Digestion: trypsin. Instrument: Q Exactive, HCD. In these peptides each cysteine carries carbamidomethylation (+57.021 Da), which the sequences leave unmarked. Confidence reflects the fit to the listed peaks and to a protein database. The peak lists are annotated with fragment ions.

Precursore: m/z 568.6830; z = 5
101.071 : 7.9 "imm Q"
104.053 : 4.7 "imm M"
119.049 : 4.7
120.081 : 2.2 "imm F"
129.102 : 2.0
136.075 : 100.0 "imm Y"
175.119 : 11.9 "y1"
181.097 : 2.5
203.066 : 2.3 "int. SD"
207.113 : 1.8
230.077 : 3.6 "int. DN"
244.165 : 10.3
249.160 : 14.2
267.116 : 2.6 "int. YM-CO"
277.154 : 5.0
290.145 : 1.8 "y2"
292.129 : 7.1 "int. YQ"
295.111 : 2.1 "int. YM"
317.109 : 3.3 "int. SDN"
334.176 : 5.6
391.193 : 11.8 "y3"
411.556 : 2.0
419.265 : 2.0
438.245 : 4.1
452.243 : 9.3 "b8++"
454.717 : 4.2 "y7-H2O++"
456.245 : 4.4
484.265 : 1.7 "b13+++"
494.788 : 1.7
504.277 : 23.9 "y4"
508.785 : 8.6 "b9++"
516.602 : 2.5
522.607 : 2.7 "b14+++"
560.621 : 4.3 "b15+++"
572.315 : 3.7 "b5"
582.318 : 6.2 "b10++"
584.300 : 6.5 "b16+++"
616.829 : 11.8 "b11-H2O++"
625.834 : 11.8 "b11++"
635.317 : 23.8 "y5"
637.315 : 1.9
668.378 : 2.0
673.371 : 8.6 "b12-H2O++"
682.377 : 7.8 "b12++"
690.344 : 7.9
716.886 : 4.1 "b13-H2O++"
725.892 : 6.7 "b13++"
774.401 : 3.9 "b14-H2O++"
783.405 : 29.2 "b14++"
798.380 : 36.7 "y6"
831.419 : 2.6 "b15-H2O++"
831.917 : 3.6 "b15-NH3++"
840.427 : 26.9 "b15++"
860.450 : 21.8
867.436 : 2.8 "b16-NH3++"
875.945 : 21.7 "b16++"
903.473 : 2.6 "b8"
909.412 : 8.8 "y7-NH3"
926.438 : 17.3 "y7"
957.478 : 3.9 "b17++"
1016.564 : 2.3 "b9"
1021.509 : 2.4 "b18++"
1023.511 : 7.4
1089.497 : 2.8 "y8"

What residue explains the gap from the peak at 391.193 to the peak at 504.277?
The observed gap, 113.084, agrees with the residue mass of leucine or isoleucine (L/I), 113.084.

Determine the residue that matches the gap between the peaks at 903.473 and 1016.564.
The match is leucine or isoleucine (L/I): gap 113.091, residue mass 113.084.

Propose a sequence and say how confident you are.
KRSEAPPHIFSISDNAYQYMLTDR
Confidence: 0.99

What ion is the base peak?
mz=136.075; ion=imm Y; description=the immonium ion of tyrosine